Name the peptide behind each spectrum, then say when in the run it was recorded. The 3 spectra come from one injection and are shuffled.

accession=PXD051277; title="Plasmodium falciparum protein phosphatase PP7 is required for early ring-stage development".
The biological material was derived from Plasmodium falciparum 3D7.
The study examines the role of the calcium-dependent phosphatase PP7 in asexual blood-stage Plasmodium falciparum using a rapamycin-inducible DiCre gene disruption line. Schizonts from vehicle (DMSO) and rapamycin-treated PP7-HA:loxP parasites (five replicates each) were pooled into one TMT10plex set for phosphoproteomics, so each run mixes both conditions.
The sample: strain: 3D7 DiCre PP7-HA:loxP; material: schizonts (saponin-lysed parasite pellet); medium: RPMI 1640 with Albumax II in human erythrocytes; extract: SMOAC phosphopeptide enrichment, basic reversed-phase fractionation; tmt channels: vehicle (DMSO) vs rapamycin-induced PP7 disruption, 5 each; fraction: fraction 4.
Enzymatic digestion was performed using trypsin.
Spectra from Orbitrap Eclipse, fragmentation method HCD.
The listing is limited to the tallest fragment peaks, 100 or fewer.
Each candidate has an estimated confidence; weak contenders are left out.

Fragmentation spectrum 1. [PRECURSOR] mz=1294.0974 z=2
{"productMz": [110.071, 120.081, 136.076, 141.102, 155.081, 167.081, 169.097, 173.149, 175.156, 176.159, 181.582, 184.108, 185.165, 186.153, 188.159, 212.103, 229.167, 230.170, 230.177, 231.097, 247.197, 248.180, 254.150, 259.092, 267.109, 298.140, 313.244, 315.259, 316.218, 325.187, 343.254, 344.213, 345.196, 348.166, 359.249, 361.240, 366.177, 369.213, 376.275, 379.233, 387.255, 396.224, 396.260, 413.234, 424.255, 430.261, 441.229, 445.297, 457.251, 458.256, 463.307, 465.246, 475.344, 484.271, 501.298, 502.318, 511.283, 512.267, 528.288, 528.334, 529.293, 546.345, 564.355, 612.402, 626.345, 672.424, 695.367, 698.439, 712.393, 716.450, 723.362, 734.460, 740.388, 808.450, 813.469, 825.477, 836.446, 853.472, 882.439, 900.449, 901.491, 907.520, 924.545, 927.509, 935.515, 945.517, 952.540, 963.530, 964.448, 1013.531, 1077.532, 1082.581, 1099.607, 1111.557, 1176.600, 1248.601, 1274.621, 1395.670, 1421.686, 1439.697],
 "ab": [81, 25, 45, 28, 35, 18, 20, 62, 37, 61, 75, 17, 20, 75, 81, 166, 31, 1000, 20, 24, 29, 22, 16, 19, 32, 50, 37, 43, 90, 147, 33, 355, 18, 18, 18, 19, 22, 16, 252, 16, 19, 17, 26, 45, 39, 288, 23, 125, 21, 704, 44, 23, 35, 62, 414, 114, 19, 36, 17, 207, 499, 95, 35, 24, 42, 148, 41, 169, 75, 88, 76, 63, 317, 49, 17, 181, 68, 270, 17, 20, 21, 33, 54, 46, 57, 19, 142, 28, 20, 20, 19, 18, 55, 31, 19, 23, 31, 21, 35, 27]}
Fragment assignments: 120.081: Imm-F; 136.076: Imm-Y; 141.102: internal-AP-CO; 169.097: internal-AP; 184.108: internal-PN-CO; 212.103: internal-PN; 230.170: intact tag; 316.218: a_1; 325.187: internal-PNL; 344.213: b_1; 359.249: y_1-NH3; 376.275: y_1; 396.224: internal-APNL; 424.255: internal-PNLV; 430.261: a_2; 441.229: b_2-NH3; 445.297: y_2-H2O; 458.256: b_2; 463.307: y_2; 501.298: a_3; 511.283: b_3-H2O; 512.267: b_3-NH3; 529.293: b_3; 546.345: y_3-H2O; 564.355: y_3; 626.345: b_4; 712.393: a_5; 716.450: y_5-H2O; 723.362: b_5-NH3; 734.460: y_5; 740.388: b_5; 825.477: a_6; 836.446: b_6-NH3; 853.472: b_6; 924.545: a_7; 935.515: b_7-NH3; 945.517: y_7-H2O; 952.540: b_7; 963.530: y_7; 1082.581: b_8-NH3; 1099.607: b_8
Rank 1: [TMT6plex]-NNAPNLVFY[Phospho]S[Phospho]DNDGLTSK[TMT6plex] (98%)
Recorded at 126.8 min

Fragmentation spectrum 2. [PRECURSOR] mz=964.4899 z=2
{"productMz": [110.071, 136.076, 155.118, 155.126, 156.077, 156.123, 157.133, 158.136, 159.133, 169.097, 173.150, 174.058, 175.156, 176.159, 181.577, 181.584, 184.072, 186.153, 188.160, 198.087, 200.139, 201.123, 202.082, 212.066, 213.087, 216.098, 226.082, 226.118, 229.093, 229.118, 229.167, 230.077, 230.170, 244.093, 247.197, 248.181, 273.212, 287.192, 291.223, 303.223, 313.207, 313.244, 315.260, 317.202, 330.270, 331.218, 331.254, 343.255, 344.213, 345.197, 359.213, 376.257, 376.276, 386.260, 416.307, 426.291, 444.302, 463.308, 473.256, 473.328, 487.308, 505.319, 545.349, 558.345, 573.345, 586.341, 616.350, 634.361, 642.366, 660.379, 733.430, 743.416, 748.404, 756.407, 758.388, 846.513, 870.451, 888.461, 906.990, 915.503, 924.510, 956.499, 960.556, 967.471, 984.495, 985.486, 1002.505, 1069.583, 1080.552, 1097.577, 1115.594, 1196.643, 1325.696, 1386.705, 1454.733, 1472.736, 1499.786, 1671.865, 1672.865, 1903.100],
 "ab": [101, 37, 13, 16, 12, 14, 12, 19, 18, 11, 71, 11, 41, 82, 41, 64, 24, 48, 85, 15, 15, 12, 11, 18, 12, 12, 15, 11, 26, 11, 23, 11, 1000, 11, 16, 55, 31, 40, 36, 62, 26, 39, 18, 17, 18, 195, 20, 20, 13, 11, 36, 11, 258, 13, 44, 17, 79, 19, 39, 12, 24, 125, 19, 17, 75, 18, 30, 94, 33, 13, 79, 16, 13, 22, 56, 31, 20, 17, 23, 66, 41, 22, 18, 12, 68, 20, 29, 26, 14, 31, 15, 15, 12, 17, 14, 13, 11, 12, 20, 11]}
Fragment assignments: 230.170: intact tag; 303.223: a_1; 331.218: b_1; 376.276: y_1; 416.307: a_2; 426.291: b_2-H2O; 444.302: b_2; 487.308: y_2-H2O; 505.319: y_2; 545.349: a_3; 573.345: b_3; 616.350: y_3-H2O; 634.361: y_3; 642.366: b_4-H3PO4; 733.430: y_4; 756.407: b_5-H3PO4; 846.513: y_5; 870.451: b_6-H3PO4; 915.503: precursor-H3PO4 2+; 960.556: y_6; 984.495: b_7-H3PO4; 1097.577: b_8-H3PO4; 1196.643: b_9-H3PO4; 1325.696: b_10-H3PO4; 1386.705: y_10-H3PO4; 1454.733: b_11-H3PO4; 1499.786: y_11-H3PO4
Rank 1: [TMT6plex]-TIES[Phospho]NNNIVEEK[TMT6plex] (99%)
Recorded at 72.4 min

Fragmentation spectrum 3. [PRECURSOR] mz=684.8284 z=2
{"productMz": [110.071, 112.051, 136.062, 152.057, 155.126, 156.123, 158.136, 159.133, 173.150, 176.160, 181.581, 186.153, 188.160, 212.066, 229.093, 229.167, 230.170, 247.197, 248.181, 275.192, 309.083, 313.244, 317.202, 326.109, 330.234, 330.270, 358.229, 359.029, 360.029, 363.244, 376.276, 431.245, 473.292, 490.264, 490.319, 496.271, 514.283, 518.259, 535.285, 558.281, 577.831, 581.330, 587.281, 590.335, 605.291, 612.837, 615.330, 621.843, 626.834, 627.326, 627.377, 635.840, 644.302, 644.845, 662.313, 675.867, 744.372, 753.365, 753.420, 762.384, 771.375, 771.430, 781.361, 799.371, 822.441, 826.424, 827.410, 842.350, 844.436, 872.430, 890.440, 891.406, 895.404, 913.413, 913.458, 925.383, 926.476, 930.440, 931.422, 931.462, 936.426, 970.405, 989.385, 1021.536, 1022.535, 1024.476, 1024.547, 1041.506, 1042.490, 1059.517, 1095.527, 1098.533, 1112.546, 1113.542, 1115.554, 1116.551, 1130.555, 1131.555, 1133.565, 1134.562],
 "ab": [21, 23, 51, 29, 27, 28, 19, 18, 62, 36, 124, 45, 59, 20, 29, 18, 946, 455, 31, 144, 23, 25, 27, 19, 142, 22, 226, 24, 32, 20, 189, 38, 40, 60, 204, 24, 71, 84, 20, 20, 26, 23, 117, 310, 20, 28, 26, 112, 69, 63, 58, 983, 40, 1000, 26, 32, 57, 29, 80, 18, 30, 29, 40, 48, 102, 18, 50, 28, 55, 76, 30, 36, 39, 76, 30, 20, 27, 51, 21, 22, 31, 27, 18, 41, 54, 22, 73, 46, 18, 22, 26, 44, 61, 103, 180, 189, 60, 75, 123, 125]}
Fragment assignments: 110.071: Imm-H; 230.170: intact tag; 330.234: a_1; 358.229: b_1; 376.276: y_1; 473.292: y_2-NH3; 490.264: a_2; 490.319: y_2; 518.259: b_2; 587.281: b_3-H3PO4; 627.377: y_3; 635.840: precursor-H3PO4 2+; 644.302: b_4-H3PO4; 753.420: y_5-H3PO4; 781.361: b_5-H3PO4; 895.404: b_6-H3PO4; 913.458: y_6-H3PO4
Rank 1: [TMT6plex]-QC[Carbamidomethyl]S[Phospho]GHNK[TMT6plex] (99%)
Recorded at 22.0 min